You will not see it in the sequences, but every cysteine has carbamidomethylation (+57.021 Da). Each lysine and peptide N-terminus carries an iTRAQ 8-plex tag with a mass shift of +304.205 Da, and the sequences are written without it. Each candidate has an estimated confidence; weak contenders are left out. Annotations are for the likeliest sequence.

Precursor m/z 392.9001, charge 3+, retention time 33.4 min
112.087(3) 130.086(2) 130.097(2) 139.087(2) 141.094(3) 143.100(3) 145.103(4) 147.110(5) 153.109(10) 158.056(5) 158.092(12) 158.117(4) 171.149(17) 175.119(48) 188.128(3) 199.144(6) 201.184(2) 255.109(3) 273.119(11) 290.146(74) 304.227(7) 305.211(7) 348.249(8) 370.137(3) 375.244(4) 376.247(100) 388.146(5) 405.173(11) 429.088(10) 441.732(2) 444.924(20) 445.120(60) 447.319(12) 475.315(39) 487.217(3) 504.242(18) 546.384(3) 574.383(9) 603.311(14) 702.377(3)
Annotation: 175.119 y1 +R, 290.146 y2 +D, 405.173 y3 +D, 504.242 y4 +V, 603.311 y5 +V, 702.377 y6 +V, 376.247 b1 +A, 475.315 b2 +V, 574.383 b3 +V, 158.092 y1-NH3, 273.119 y2-NH3, 388.146 y3-NH3, 487.217 y4-NH3, 447.319 a2, 171.149 VV-CO internal, 199.144 VV internal, 112.087 imm R-NH3, 305.211 intact tag
Rank 1: AVVVVDDR - 99%
PTMs: only the fixed ones
Molecular formula: C44[13C]7H89N14[15N]O16
Precursor error: -2.7 ppm
Matched intensity: 70%
Bonds covered: 7 of 7

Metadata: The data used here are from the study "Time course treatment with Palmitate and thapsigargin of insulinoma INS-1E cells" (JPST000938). Sample source (organism): Rattus rattus. Sample conditions: material: INS-1E insulinoma cells; strain: INS-1E. Proteolysis: trypsin. Instrument = LTQ Orbitrap Velos; fragmentation = HCD.